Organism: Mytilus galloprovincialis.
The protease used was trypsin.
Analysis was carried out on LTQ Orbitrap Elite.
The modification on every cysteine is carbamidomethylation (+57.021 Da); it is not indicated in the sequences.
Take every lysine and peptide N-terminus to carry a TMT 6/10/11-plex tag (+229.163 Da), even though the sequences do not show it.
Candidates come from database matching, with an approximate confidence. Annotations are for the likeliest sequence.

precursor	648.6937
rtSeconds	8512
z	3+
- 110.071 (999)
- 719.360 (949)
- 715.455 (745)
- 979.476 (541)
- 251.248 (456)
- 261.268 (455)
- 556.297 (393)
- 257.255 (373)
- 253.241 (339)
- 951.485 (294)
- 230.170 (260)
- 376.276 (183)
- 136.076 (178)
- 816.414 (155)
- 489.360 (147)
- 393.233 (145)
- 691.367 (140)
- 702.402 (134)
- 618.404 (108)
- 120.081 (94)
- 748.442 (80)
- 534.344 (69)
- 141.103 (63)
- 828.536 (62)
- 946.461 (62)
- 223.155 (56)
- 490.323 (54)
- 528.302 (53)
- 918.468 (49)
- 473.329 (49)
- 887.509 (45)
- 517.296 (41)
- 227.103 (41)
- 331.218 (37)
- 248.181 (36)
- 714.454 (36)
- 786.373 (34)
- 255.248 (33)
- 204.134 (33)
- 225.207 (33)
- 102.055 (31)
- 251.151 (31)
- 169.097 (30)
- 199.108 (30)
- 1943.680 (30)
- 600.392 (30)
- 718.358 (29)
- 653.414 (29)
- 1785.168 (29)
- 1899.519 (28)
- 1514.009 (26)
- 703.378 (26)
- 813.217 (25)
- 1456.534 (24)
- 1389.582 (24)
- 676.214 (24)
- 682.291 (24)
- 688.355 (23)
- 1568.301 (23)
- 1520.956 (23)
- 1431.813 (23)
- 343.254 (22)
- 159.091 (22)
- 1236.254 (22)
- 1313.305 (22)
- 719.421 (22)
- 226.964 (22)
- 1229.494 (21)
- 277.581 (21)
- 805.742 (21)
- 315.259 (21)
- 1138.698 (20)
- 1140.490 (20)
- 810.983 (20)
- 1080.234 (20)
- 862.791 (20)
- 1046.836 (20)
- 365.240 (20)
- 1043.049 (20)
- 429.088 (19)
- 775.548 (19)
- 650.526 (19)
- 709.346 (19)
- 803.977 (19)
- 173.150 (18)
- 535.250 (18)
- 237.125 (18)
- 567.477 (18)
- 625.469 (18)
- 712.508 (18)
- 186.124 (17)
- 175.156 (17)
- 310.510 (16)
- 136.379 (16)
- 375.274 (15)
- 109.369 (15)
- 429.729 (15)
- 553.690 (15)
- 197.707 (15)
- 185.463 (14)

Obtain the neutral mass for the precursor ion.
From (m/z − 1.00728) × 3 we get 1943.059 Da.

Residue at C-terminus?
Residue: lysine (K).

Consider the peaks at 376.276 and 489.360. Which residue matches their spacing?
Gap: 113.084 | Match: leucine or isoleucine (L/I) | Residue mass: 113.084

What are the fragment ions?
376.276 -> y1 +K | 489.360 -> y2 +L | 618.404 -> y3 +E | 715.455 -> y4 +P | 828.536 -> y5 +L | 393.233 -> b1 +Y | 556.297 -> b2 +Y | 719.360 -> b3 +Y | 816.414 -> b4 +P | 979.476 -> b5 +Y | 600.392 -> y3-H2O | 365.240 -> a1 | 528.302 -> a2 | 691.367 -> a3 | 951.485 -> a5 | 199.108 -> int. PE-CO | 223.155 -> int. HL-CO | 227.103 -> int. PE | 251.151 -> int. HL | 102.055 -> imm. E | 110.071 -> imm. H | 136.076 -> imm. Y | 230.170 -> whole tag

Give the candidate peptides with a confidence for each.
YYYPYHLPELK (0.99)

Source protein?
RING-type E3 ubiquitin transferase (MGAL_10B063918, A0A8B6CCB1), residues 678 to 688.

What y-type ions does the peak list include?
y1, y2, y3, y4 and y5.